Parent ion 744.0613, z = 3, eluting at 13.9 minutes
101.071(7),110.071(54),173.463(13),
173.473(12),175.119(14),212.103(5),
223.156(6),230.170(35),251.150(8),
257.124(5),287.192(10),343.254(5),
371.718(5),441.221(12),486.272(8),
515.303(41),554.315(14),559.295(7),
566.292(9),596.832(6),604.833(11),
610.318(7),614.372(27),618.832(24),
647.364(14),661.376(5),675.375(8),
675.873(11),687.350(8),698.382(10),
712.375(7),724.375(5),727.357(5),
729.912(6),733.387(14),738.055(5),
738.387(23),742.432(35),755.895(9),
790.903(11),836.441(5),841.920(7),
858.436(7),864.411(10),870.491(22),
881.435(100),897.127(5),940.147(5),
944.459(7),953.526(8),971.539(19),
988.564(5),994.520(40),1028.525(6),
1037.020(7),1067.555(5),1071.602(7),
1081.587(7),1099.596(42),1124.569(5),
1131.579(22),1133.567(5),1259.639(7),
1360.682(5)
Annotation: 101.071 = Imm-Q | 110.071 = Imm-H | 175.119 = y(1) | 223.156 = int(HL-28) | 230.170 = whole tag | 251.150 = int(HL) | 257.124 = int(QQ) | 343.254 = b(1) | 441.221 = y(7)^2+ | 515.303 = b(3) | 559.295 = y(4) | 566.292 = y(9)^2+ | 610.318 = b(9)-17^2+ | 614.372 = b(4) | 618.832 = b(9)^2+ | 675.375 = b(10)^2+ | 675.873 = b(10)^2+ isotope | 687.350 = y(5) | 727.357 = y(6)-17 | 738.055 = parent-18^3+ | 738.387 = parent-17^3+ | 742.432 = b(5) | 836.441 = b(13)^2+ | 858.436 = y(14)^2+ | 864.411 = y(7)-17 | 870.491 = b(6) | 881.435 = y(7) | 944.459 = y(16)^2+ | 953.526 = b(7)-18 | 971.539 = b(7) | 994.520 = y(8) | 1028.525 = b(16)^2+ | 1071.602 = a(8) | 1081.587 = b(8)-18 | 1099.596 = b(8) | 1131.579 = y(9) | 1259.639 = y(10) | 1360.682 = y(11)
Potential peptides:
1. [TMT6plex]-LGDVQQTQHLHGQQQQR	near certain, 99%
Mods: a TMT 6/10/11-plex tag on the N-terminus; Molecular formula: C90[13C]4H153N32[15N]O30; Monoisotopic mass: 2229.1566 Da; Matched intensity: 76%; Cleavages seen: 12 of 16; Organism: Chaetomium thermophilum; Precursor neutral mass: 2229.162 Da; Order taken from the database: G2-D3, H11-G12

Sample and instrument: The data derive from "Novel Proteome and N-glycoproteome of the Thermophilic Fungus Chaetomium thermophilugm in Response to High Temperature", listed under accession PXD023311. Derived from Thermochaetoides thermophila. Recorded for this sample: strain: CGMCC 3.17990; material: mycelium; medium: CCM medium; time: 3 days growth; temperature: 30, 50 and 55 °C mixed in one TMT set; fraction: 4. Proteins were cut into peptides with trypsin. Note that the data were acquired on Q Exactive Plus with HCD fragmentation.